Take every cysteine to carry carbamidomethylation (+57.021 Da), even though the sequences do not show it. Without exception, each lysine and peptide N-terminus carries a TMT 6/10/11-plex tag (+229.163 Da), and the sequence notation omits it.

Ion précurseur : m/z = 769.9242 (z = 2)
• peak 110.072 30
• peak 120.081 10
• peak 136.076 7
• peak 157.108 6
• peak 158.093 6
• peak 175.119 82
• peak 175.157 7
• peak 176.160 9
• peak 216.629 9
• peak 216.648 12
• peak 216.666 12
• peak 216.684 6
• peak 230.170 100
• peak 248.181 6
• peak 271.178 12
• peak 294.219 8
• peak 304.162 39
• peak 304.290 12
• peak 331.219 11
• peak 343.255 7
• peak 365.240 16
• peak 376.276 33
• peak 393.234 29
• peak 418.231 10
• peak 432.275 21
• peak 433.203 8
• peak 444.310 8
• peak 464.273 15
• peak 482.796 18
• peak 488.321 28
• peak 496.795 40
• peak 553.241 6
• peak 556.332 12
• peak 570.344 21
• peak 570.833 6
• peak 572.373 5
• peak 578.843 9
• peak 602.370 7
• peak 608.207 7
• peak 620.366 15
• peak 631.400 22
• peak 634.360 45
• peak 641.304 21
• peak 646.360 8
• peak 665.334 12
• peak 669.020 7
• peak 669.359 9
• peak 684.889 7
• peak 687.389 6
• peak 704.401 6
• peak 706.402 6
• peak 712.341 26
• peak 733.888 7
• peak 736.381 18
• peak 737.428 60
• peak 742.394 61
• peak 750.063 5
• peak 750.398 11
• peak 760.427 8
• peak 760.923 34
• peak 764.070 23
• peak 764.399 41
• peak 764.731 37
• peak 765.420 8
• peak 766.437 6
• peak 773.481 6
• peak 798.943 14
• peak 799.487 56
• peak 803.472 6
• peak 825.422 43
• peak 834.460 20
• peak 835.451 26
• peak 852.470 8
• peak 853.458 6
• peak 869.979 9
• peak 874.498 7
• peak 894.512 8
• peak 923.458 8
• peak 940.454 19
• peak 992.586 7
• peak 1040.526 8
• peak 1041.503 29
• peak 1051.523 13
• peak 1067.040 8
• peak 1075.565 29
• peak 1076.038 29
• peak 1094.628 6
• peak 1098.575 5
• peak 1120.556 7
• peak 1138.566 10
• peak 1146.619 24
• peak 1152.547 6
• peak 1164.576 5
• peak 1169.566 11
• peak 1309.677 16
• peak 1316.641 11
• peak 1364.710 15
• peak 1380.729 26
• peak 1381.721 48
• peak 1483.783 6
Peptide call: YASNAVSESLIR
ID confidence: near certain, 99%
Modified residues: only the fixed ones
Explained intensity: 29%
Bonds covered: 8 of 11
Protein's organism: Rattus norvegicus
Neutral mass: 1537.834 Da
Order not fixed by the main ion series: S3-N4, S7-E8
Annotated peaks:
y1 175.119
y4 488.321
y6 704.401
y7 803.472
y8 874.498
y10 1075.565
y11 1146.619
b1 393.234
b2 464.273
b4 665.334
b5 736.381
b6 835.451
b8 1051.523
b9 1138.566
b11 1364.710
y1-H2O 157.108
y1-NH3 158.093
y2-NH3 271.178
b9-H2O 1120.556
a1 365.240
parent-H2O^2 760.923
imm. Y 136.076
intact tag 230.170

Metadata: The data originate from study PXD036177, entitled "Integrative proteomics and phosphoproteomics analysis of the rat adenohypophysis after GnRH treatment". The sample was taken from Rattus norvegicus. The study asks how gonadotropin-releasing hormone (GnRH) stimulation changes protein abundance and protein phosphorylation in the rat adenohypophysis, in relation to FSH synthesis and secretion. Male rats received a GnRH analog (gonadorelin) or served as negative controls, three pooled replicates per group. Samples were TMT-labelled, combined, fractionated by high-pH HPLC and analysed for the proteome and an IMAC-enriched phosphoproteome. Sample conditions: material: adenohypophysis; multiplexed conditions: negative control and GnRH (gonadorelin) treated. The proteins were cleaved with trypsin. The instrument in this experiment was Q Exactive HF; ions were fragmented by HCD.